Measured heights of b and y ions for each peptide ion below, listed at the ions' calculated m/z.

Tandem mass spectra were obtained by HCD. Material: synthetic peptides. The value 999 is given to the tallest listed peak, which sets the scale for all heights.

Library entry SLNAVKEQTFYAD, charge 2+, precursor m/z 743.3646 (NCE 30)
134.045: 270 = y1
201.123: 529 = b2
205.082: 999 = y2
315.166: 470 = b3
368.145: 440 = y3
386.203: 909 = b4
485.272: 360 = b5
486.261: 240 = b9²⁺
515.214: 40 = y4
559.796: 60 = b10²⁺
641.327: 30 = b11²⁺
742.409: 160 = b7
870.468: 180 = b8
971.516: 519 = b9
1001.457: 210 = y8
1118.584: 509 = b10
1171.563: 60 = y10
1281.647: 70 = b11
1285.606: 80 = y11

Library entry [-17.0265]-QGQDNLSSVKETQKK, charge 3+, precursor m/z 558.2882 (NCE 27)
147.113: 120 = y1
169.061: 110 = b2
297.119: 649 = b3
381.229: 110 = y6²⁺
412.146: 150 = b4
430.764: 80 = y7²⁺
474.280: 330 = y8²⁺
517.796: 959 = y9²⁺
526.189: 110 = b5
574.338: 839 = y10²⁺
631.359: 669 = y11²⁺
633.357: 80 = y5
639.273: 170 = b6
688.873: 999 = y12²⁺

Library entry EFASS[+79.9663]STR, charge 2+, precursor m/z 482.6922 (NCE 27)
175.119: 140 = y1
265.602: 20 = y4²⁺
276.167: 250 = y2
277.118: 300 = b2
309.118: 170 = y5²⁺
344.637: 220 = y6²⁺
348.155: 40 = b3
418.171: 100 = y7²⁺
530.197: 320 = y4
617.229: 999 = y5
688.266: 859 = y6
835.335: 30 = y7

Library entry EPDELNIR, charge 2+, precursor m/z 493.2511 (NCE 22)
175.119: 320 = y1
227.103: 10 = b2
288.203: 400 = y2
380.203: 150 = y6²⁺
402.246: 999 = y3
428.730: 120 = y7²⁺
515.330: 859 = y4
644.373: 150 = y5
759.400: 330 = y6

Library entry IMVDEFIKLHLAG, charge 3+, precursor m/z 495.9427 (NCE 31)
147.076: 180 = y2
245.132: 460 = b2
260.160: 190 = y3
344.200: 30 = b3
397.219: 230 = y4
449.779: 120 = y8²⁺
510.303: 160 = y5
514.300: 250 = y9²⁺
571.814: 569 = y10²⁺
613.834: 250 = b10²⁺
621.348: 999 = y11²⁺
638.398: 509 = y6
686.868: 699 = y12²⁺
735.338: 40 = b6
751.482: 380 = y7
898.551: 280 = y8
976.517: 50 = b8
1027.594: 150 = y9
1142.620: 360 = y10

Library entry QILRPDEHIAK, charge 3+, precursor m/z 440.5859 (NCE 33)
147.113: 946 = y1
218.150: 999 = y2
234.650: 170 = y4²⁺
242.150: 64 = b2
299.171: 106 = y5²⁺
331.234: 308 = y3
405.211: 117 = y7²⁺
468.293: 138 = y4
483.262: 149 = y8²⁺
539.804: 500 = y9²⁺
587.322: 74 = b10²⁺
596.346: 117 = y10²⁺
597.336: 96 = y5
712.362: 53 = y6
723.415: 96 = b6
809.415: 191 = y7
852.457: 117 = b7

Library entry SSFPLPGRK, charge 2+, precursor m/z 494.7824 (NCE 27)
175.071: 50 = b2
229.148: 20 = y4²⁺
285.690: 20 = y5²⁺
322.140: 40 = b3
334.216: 549 = y6²⁺
360.235: 10 = y3
407.750: 420 = y7²⁺
419.193: 40 = b4
451.266: 30 = y8²⁺
457.288: 440 = y4
532.277: 10 = b5
570.372: 90 = y5
667.425: 999 = y6
814.493: 40 = y7